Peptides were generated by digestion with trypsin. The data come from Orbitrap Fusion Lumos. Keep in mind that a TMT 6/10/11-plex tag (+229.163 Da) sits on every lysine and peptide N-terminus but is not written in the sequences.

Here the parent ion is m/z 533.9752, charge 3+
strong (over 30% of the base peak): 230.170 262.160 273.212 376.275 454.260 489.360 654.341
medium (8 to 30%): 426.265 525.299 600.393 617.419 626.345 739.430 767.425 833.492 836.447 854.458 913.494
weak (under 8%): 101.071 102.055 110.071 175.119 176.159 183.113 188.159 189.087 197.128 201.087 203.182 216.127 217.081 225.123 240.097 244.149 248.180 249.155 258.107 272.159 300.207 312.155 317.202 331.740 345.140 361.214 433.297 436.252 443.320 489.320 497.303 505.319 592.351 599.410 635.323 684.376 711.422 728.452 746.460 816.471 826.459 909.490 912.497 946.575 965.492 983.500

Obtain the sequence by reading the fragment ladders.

In neutral form, the 3+ precursor at m/z 533.9752 has a mass of 1598.904 Da.

In the y series, reading runs from the C-terminus and begins at water plus a proton (19.018):
y1 376.275: +357.257 = K(+229.16)
y2 489.360: +113.085 = L/I
y3 617.419: +128.059 = Q
y4 746.460: +129.041 = E
y5 833.492: +87.032 = S
y6 946.575: +113.083 = L/I
Beyond the last y ion, up to the whole peptide (MH+): 653.34 = a gap, not read here

b series, read from the N-terminus, beginning at a proton (1.007):
b1 317.202: +316.195 = S with the terminal +229.16
b2 454.260: +137.058 = H
b3 525.299: +71.039 = A
b4 654.341: +129.042 = E
b5 767.425: +113.084 = L/I
b6 854.458: +87.033 = S
b7 983.500: +129.042 = E
MH+ minus water minus the last b ion: 598.40 = a gap, not read here

The peptide matched here is SHAELSEQIK; its mass is calculated as 1598.903 Da. Note that the steps do not separate L from I.

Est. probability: 99%
Fragment annotation: 101.07 [Q immonium], 102.06 [E immonium], 110.07 [H immonium], 189.09 [int SE-28], 201.09 [int AE], 217.08 [int SE], 230.17 [cleaved tag], 240.10 [int EQ-18], 258.11 [int EQ], 317.20 [b1], 345.14 [int SEQ], 376.28 [y1], 426.27 [a2], 436.25 [b2-18], 454.26 [b2], 489.36 [y2], 497.30 [a3], 525.30 [b3], 599.41 [y3-18], 600.39 [y3-17], 617.42 [y3], 626.35 [a4], 654.34 [b4], 728.45 [y4-18], 739.43 [a5], 746.46 [y4], 767.43 [b5], 816.47 [y5-17], 826.46 [a6], 833.49 [y5], 836.45 [b6-18], 854.46 [b6], 946.58 [y6], 965.49 [b7-18], 983.50 [b7]